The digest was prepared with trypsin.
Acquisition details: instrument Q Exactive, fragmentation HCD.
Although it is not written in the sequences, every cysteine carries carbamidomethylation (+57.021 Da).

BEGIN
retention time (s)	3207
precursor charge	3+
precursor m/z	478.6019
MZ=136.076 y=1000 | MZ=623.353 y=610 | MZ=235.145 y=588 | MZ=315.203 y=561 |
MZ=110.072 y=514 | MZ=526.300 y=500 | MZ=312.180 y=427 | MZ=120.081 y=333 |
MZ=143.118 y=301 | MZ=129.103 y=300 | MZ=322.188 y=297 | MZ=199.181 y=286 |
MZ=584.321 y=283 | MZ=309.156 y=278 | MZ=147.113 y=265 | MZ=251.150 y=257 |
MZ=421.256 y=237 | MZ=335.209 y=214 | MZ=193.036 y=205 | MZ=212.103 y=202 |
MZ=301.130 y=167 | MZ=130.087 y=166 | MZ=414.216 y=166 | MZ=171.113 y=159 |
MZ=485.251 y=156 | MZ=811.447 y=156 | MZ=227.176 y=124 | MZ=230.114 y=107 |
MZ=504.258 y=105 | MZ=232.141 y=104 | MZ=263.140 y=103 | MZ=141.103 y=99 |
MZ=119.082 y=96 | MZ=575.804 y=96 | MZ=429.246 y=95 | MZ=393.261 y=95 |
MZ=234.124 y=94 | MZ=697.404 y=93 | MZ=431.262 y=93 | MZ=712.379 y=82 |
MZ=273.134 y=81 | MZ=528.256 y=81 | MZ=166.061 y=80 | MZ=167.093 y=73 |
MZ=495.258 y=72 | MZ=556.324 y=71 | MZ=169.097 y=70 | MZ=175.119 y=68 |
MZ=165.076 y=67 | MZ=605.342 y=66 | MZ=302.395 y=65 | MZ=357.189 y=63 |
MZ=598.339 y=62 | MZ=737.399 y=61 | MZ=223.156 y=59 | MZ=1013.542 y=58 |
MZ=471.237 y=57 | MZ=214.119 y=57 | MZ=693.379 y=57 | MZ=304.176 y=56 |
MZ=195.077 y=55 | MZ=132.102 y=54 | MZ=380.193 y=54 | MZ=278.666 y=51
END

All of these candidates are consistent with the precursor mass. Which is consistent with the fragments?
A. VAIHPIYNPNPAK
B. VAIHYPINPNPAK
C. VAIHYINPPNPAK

C
Matched b and y ions stand at 8 for A, 9 for B and 14 for C.

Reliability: confident, 99%
Peak assignments:
* 110.07 = imm. H
* 129.10 = y1-H2O
* 130.09 = y1-NH3
* 136.08 = imm. Y
* 141.10 = int. PA-CO
* 143.12 = a2
* 147.11 = y1
* 169.10 = int. PA
* 171.11 = b2
* 212.10 = int. NP
* 223.16 = int. IH-CO
* 251.15 = int. IH
* 273.13 = int. HY-CO
* 301.13 = int. HY
* 309.16 = int. NPP
* 312.18 = y6++
* 315.20 = y3
* 322.19 = int. AIH
* 380.19 = int. PNPA
* 393.26 = a4
* 414.22 = int. IHY
* 421.26 = b4
* 429.25 = y4
* 485.25 = int. AIHY
* 526.30 = y5
* 528.26 = int. HYIN
* 556.32 = a5
* 575.80 = y10++
* 584.32 = b5
* 623.35 = y6
* 697.40 = b6
* 737.40 = y7
* 811.45 = b7
* 1013.54 = y9